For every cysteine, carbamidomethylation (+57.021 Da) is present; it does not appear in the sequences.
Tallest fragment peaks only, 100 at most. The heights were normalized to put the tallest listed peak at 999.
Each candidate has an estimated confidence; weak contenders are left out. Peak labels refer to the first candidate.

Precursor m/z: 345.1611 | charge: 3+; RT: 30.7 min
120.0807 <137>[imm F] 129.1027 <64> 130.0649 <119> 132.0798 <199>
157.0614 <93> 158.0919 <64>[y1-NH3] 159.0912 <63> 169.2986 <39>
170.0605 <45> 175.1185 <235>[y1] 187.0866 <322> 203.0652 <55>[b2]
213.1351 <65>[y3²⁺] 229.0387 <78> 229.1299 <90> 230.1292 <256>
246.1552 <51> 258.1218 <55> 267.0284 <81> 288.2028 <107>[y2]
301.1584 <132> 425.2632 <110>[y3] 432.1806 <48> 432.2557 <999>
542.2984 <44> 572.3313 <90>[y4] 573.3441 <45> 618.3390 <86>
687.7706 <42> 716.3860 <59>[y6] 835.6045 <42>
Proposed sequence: SDDGSFHIR [confident]
Mods: none
Chemical formula: C43H64N14O16
Theoretical neutral mass: 1032.4625 Da
Error: -1.0 ppm
Explained intensity: 24%
Protein: Bridge-like lipid transfer protein family member 3B (BLTP3B, A0JNW5)
Order not shown by the fragments: S1-D2, G4-S5

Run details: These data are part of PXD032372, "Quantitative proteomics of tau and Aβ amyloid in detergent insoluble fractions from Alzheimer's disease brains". The sample comes from Homo sapiens. Enzyme: trypsin. The instrument in this experiment was Orbitrap Eclipse; ions were fragmented by HCD.